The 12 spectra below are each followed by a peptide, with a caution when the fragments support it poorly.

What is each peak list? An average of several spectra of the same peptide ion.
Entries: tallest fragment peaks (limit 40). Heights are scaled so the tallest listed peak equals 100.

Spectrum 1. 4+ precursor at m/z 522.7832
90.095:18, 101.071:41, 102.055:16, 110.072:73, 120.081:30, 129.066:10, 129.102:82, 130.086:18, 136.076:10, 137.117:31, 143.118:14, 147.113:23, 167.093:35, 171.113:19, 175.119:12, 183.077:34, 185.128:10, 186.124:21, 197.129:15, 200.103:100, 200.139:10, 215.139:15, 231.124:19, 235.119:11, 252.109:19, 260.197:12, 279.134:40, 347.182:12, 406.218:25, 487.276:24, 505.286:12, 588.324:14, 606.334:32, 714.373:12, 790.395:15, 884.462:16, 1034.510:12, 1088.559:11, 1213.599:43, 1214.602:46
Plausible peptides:
- AQVAQIAGK(+8)PSSEVSMIHAR [toss-up, 60%]
- another sequence or form [toss-up, 40%]
Identified fragments: 101.071 immonium Q | 102.055 immonium E | 110.072 immonium H | 175.119 y1 | 183.077 b2-NH3 | 200.103 b2 | 714.373 y6 | 1213.599 y11 | 1214.602 y11 iso1

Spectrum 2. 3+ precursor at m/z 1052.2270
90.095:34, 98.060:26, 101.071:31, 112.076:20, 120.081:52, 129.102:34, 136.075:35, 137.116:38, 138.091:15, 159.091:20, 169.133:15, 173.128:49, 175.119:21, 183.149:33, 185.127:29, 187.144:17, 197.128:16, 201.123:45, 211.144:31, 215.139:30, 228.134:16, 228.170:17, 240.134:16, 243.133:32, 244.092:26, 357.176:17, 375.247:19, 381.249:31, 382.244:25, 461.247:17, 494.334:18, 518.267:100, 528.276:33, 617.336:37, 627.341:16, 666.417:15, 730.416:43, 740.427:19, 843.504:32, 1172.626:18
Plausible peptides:
- SIEPLKVALQD(mmts)AGLSVSDIDDVILVGGQTR [very likely, 90%]
Identified fragments: 101.071 immonium Q | 173.128 a2 | 175.119 y1 | 201.123 b2 | 461.247 y4 | 518.267 y5 | 617.336 y6 | 730.416 y7 | 843.504 y8 | 1172.626 y11

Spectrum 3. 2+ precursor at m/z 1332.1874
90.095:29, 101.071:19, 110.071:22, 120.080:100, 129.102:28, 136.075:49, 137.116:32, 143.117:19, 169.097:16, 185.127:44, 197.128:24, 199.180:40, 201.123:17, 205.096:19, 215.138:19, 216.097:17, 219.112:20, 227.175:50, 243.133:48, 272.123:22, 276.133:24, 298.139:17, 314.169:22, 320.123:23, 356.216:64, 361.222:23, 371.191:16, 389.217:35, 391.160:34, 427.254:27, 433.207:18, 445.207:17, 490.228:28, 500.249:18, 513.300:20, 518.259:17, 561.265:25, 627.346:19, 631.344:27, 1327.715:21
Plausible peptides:
- VGDFAVAVGNPFGLGQ(deam)TATSGIVSALGR(cit) [long shot, 30%]
- VGDFAVAVGN(deam)PFGLGQTATSGIVSALGR(cit) [long shot, 25%]
- QFIENKNYSIQSIGPMPGSRAGLR [long shot, 15%]
- another sequence or form [long shot, 30%]
Identified fragments, assuming the first: 120.080 immonium F | 129.102 a2 | 216.097 y2-NH3 | 272.123 b3 | 490.228 b5 | 1327.715 b14-NH3

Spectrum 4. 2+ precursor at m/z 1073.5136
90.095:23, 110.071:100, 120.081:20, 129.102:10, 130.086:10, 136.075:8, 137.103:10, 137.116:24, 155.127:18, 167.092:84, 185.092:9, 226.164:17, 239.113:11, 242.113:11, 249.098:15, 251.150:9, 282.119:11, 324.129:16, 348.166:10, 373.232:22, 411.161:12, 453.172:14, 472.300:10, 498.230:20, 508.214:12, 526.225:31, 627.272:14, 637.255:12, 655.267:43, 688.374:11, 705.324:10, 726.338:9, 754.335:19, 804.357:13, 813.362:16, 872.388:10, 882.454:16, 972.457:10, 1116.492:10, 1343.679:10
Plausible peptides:
- TTGEHEVSFQVH(cam)SE(cam)VFAK [very likely, 85%]
- another sequence or form [long shot, 15%]
Identified fragments: 110.071 immonium H | 120.081 immonium F | 129.102 y1-H2O | 130.086 y1-NH3 | 185.092 b2-H2O | 242.113 b3-H2O | 324.129 internal GEH | 453.172 internal GEHE | 498.230 a5 | 508.214 b5-H2O | 526.225 b5 | 627.272 a6 | 637.255 b6-H2O | 655.267 b6 | 705.324 b12^2 | 726.338 a7 | 754.335 b7 | 972.457 y16^2 | 1116.492 b10

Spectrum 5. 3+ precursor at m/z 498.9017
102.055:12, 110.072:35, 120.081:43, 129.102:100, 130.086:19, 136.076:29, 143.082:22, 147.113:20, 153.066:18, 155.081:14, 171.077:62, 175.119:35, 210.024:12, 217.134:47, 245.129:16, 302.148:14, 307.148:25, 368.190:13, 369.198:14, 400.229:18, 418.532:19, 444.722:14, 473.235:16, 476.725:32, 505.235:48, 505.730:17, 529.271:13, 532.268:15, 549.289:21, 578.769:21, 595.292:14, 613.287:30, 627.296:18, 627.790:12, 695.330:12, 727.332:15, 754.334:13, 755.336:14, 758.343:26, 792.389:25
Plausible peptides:
- (ac)-AGAPFGPGANPM(ox)HGR [near certain, 99%]
Identified fragments: 110.072 immonium H | 120.081 immonium F | 143.082 a2 | 153.066 b2-H2O | 155.081 internal GP | 171.077 b2 | 175.119 y1 | 217.134 internal PF-CO | 245.129 internal PF | 302.148 internal PFG | 307.148 y5^2 | 369.198 y3 | 418.532 y12^3 | 444.722 y9-CH4SO^2 | 473.235 y10-CH4SO^2 | 476.725 y9^2 | 505.235 y10^2 | 505.730 y10^2 iso1 | 549.289 y5-CH4SO | 578.769 y11^2 | 595.292 y12-CH4SO^2 | 613.287 y5 | 627.296 y12^2 | 627.790 y12^2 iso1 | 727.332 y6

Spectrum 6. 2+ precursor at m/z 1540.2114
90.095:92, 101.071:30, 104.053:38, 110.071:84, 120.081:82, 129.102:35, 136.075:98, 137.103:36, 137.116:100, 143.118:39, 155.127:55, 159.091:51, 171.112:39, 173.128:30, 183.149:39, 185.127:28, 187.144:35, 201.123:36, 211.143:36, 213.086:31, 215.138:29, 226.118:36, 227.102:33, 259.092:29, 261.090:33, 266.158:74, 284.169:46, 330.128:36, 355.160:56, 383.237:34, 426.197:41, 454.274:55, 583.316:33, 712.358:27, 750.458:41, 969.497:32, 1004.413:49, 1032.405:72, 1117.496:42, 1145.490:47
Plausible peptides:
- GIMEGEYDHLPEQAFYMVGSIEEAVEK(+8) [very likely, 90%]
Identified fragments: 101.071 immonium Q | 104.053 immonium M | 110.071 immonium H | 120.081 immonium F | 136.075 immonium Y | 137.116 y1-H2O | 143.118 a2 | 155.127 y1 | 171.112 b2 | 173.128 internal SI-CO | 183.149 internal LP-CO | 201.123 internal SI | 211.143 internal LP | 227.102 internal PE | 259.092 internal EE | 261.090 internal ME | 266.158 y2-H2O | 284.169 y2 | 330.128 internal EEA | 355.160 internal PEQ | 383.237 y3 | 426.197 internal PEQA | 454.274 y4 | 583.316 y5 | 712.358 y6 | 969.497 y9 | 1004.413 a9 | 1032.405 b9 | 1117.496 a10 | 1145.490 b10

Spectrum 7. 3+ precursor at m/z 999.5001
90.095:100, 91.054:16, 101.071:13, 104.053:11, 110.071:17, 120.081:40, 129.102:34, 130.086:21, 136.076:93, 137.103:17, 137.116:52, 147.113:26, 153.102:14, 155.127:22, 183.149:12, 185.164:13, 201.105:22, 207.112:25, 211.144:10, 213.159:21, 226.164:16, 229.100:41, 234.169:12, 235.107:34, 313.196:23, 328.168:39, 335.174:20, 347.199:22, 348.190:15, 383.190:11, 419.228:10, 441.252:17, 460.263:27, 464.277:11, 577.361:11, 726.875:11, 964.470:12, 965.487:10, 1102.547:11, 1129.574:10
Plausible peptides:
- YAIALNLERDSVGAVVM(carb)GPYADLAEGMK [toss-up, 60%]
- another sequence or form [toss-up, 40%]
Identified fragments: 104.053 immonium M | 129.102 y1-H2O | 130.086 y1-NH3 | 136.076 immonium Y | 147.113 y1 | 207.112 a2 | 235.107 b2 | 335.174 y3 | 348.190 b3 | 419.228 b4

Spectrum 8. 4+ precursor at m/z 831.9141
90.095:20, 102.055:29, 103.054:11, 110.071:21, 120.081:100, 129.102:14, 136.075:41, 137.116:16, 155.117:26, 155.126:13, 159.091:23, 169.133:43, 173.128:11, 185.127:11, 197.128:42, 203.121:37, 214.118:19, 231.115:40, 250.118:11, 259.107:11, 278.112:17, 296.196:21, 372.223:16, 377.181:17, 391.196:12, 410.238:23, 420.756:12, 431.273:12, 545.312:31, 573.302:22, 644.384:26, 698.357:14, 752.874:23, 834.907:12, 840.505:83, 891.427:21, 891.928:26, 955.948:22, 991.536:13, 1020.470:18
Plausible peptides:
- VMVTSHLGRPTEGEYN(deam)EEFSLLPVVN(deam)YLK(deam) [long shot, 20%]
- VMVTSHLGR(cit)PTEGEYN(deam)EEFSLLPVVNYLK(deam) [long shot, 20%]
- VMVTSHLGR(cit)PTEGEYNEEFSLLPVVN(deam)YLK(deam) [long shot, 20%]
- another sequence or form [toss-up, 40%]
Identified fragments, assuming the first: 102.055 immonium E | 110.071 immonium H | 120.081 immonium F | 136.075 immonium Y | 203.121 a2 | 231.115 b2 | 296.196 internal PVV

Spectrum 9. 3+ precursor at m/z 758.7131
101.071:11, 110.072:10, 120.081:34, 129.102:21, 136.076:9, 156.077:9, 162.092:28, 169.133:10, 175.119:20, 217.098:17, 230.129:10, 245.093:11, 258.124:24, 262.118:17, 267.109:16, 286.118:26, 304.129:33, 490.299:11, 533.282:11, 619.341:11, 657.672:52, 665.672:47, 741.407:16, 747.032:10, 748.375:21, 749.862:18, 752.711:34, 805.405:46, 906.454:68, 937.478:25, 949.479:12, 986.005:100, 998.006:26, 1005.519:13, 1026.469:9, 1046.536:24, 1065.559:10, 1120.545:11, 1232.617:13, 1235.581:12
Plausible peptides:
- (ac)-FNPPKVEGKDDVTGEELTTR [very likely, 95%]
Identified fragments: 120.081 immonium F | 162.092 a1 | 175.119 y1 | 286.118 b2-H2O | 304.129 b2 | 490.299 y4 | 619.341 y5 | 657.672 y18^3 | 752.711 precursor-H2O^3 | 805.405 y7 | 906.454 y8 | 937.478 y17^2 | 986.005 y18^2 | 1005.519 y9 | 1120.545 y10 | 1235.581 y11

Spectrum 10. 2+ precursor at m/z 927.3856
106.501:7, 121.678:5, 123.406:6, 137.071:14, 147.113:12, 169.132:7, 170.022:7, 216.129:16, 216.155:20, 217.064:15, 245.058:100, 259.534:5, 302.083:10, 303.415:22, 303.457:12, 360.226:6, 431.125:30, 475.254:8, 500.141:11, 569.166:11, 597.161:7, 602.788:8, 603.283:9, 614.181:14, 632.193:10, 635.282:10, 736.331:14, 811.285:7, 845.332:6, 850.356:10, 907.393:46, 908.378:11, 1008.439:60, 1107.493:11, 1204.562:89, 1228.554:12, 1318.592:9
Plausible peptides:
- (cm)-GM(ox)GESNPVTGNTC(cam)DNVK [near certain, 99%]
Identified fragments: 147.113 y1 | 245.058 b2-H2O | 302.083 b3-H2O | 360.226 y3 | 431.125 b4-H2O | 475.254 y4 | 602.788 y11^2 | 603.283 y11^2 iso1 | 632.193 b6-H2O | 635.282 y5 | 736.331 y6 | 850.356 y7 | 907.393 y8 | 1008.439 y9 | 1107.493 y10 | 1204.562 y11 | 1318.592 y12

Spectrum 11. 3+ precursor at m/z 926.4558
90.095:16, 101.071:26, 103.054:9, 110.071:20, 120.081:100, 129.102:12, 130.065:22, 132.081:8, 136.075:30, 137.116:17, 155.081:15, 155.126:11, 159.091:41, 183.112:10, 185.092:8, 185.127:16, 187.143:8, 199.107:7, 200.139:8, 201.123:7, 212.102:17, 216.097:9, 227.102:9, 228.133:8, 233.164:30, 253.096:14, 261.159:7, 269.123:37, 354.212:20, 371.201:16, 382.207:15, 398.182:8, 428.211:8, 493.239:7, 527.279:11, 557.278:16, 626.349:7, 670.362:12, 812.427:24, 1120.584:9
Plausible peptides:
- WTQPGNIVTNGAYTLK(cm)DWVVNER(cm) [toss-up, 60%]
- another sequence or form [toss-up, 40%]
Identified fragments: 101.071 immonium Q | 136.075 immonium Y | 159.091 immonium W | 216.097 y1-NH3 | 398.182 b3-H2O | 557.278 y4-H2O

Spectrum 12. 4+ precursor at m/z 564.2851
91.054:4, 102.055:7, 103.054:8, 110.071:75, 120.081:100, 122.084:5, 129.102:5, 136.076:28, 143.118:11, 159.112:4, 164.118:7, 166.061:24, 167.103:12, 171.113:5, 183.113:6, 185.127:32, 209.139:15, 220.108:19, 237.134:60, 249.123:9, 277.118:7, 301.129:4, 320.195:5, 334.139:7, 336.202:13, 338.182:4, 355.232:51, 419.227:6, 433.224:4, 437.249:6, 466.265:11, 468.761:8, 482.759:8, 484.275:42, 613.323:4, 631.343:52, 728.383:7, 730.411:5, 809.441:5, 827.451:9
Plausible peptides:
- VHVMSHALH(cam)YGTSVFEGIR(cam) [long shot, 20%]
- VHVM(cam)SHALHYGTSVFEGIR(cam) [long shot, 15%]
- VHVMSH(cam)ALHYGTSVFEGIR(cam) [long shot, 15%]
- VHVMSHALHYGTSVFE(cam)GIR(cam) [long shot, 5%]
- another sequence or form [toss-up, 45%]
Identified fragments, assuming the first: 102.055 immonium E | 110.071 immonium H | 120.081 immonium F | 136.076 immonium Y | 143.118 internal GI-CO | 171.113 internal GI | 185.127 internal AL | 209.139 a2 | 237.134 b2 | 249.123 internal FE-CO | 277.118 internal FE | 334.139 internal FEG | 336.202 b3

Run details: The biological material was derived from Escherichia coli. The data were collected using HCD fragmentation.